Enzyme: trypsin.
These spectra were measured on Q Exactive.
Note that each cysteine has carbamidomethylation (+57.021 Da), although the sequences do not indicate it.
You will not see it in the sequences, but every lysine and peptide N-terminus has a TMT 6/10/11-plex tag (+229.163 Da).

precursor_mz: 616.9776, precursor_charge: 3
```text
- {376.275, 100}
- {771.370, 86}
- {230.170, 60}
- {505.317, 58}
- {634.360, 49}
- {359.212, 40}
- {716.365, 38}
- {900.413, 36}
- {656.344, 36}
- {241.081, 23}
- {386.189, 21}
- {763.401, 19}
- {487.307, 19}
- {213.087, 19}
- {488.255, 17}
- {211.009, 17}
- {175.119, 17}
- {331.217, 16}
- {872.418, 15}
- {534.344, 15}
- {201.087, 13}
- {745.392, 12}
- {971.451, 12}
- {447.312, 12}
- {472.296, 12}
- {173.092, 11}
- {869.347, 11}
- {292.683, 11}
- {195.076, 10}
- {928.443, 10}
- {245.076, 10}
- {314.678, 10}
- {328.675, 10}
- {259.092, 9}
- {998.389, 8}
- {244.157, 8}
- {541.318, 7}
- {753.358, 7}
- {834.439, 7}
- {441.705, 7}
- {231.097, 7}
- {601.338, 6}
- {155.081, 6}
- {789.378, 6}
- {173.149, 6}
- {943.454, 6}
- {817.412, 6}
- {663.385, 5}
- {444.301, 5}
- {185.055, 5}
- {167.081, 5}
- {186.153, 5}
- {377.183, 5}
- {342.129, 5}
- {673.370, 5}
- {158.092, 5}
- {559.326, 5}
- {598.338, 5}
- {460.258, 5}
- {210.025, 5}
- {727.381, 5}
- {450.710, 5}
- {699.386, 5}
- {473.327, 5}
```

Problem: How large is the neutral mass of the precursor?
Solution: 1847.911 Da; that is (m/z − 1.00728) times 3.

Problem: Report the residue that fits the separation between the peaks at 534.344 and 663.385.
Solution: The gap equals 129.041 and corresponds to glutamate (E), which has a residue mass of 129.043.

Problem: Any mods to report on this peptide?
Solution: The answer is no.

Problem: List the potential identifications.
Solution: {"EEIDPDEEESAK": 0.99}

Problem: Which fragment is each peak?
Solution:
230.170 → cleaved tag
331.217 → a1+
342.129 → int PDE
359.212 → b1+
376.275 → y1+
447.312 → y2+
460.258 → a2+
488.255 → b2+
534.344 → y3+
601.338 → b3+
663.385 → y4+
716.365 → b4+
928.443 → b6+